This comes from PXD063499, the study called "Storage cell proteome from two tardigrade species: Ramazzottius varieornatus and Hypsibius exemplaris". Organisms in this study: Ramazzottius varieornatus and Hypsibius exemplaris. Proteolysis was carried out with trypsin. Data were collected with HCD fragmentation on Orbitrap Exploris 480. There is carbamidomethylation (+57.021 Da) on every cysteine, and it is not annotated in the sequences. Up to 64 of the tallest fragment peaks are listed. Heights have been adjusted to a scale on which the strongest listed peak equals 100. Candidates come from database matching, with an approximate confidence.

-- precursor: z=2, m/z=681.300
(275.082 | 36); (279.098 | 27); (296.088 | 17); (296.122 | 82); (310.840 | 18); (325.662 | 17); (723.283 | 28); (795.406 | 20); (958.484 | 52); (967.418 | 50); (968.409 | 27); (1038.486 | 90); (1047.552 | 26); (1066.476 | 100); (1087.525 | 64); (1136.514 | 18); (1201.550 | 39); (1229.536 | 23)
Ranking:
#1 NCEYRPFVYN (almost certain, 99%)
Formula: C61H84N16O18S
Monoisotopic mass: 1360.5870 Da
Species: Ramazzottius varieornatus
Precursor neutral mass: 1360.585 Da
Explained peaks:
y2	296.122
y6	795.406
y7	958.484
y8	1087.525
b2	275.082
b5	723.283
b7	967.418
b8	1066.476
b9	1229.536
y2-17	279.098
a8	1038.486
a9	1201.550